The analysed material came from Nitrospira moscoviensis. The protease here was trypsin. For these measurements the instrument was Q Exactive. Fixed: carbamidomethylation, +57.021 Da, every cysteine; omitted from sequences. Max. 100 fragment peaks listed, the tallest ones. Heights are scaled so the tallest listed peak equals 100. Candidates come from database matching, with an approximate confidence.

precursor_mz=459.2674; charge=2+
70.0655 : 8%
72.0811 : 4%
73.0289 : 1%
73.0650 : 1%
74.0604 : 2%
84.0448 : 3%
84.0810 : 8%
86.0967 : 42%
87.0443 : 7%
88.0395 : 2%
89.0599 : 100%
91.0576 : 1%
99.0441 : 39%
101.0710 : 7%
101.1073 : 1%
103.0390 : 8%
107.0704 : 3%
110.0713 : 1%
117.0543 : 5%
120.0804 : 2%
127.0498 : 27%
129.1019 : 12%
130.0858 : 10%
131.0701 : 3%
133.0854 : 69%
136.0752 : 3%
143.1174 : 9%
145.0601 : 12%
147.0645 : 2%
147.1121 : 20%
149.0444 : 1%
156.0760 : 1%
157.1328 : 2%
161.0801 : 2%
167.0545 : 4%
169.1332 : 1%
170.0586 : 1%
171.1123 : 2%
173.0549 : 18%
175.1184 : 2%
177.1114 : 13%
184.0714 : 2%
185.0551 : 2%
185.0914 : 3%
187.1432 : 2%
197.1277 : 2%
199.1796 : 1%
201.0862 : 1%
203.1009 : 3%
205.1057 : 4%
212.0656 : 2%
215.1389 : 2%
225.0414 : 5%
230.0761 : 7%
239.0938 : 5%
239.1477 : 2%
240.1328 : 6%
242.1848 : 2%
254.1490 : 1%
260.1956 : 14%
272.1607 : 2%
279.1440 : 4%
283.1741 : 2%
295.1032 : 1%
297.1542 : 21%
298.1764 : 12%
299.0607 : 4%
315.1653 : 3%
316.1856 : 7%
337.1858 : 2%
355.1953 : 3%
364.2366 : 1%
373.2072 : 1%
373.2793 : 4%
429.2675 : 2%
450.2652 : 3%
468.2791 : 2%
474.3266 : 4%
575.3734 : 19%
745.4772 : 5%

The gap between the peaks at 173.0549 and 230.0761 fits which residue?
The gap is 57.0212, which matches glycine (G), residue mass 57.0215.

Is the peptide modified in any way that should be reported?
None to report.

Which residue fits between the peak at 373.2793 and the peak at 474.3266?
The observed gap, 101.0473, agrees with the residue mass of threonine (T), 101.0477.

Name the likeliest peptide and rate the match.
GDGLTTLLK (0.99)

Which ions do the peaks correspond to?
147.1121 (y1), 260.1956 (y2), 373.2793 (y3), 474.3266 (y4), 575.3734 (y5), 745.4772 (y7), 173.0549 (b2), 230.0761 (b3), 129.1019 (y1-H2O), 130.0858 (y1-NH3), 242.1848 (y2-H2O), 364.2366 (y7-H2O^2+), 212.0656 (b3-H2O), 145.0601 (a2), 450.2652 (p-H2O^2+), 254.1490 (GLT-H2O internal), 272.1607 (GLT internal), 298.1764 (LTT-H2O internal), 316.1856 (LTT internal), 373.2072 (GLTT internal), 429.2675 (LTTL internal), 74.0604 (Imm-T), 84.0810 (Imm-K-NH3), 86.0967 (Imm-L/I), 88.0395 (Imm-D), 101.1073 (Imm-K)

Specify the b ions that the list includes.
b2 and b3.

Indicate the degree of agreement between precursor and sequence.
The theoretical value, m/z 459.2687, yields a relative error of -2.9 ppm.

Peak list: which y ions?
y1, y2, y3, y4, y5 and y7.